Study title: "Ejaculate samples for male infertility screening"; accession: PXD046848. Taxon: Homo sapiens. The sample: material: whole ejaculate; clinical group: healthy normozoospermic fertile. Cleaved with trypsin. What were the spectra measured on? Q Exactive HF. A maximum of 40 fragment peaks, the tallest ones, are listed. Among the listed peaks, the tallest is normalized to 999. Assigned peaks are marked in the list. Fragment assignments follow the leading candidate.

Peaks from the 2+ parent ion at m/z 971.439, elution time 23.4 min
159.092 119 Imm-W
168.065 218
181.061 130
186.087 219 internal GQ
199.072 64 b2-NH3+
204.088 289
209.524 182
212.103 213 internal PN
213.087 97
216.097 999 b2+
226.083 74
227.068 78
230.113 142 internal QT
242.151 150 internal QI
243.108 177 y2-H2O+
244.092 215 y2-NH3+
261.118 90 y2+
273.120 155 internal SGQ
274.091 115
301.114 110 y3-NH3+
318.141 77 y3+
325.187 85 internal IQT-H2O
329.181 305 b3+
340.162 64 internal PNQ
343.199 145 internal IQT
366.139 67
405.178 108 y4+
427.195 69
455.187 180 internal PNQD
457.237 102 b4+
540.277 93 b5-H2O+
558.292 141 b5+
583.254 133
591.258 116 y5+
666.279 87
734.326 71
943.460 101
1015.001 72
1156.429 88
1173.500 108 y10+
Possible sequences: {"SQIQTPNPNQDQWSGQN": 0.99}
Molecular formula: C80H120N26O31
Intensity explained: 69%
Bond coverage: 9 of 16
Species: Homo sapiens
Peptide ends: one end was not made by the enzyme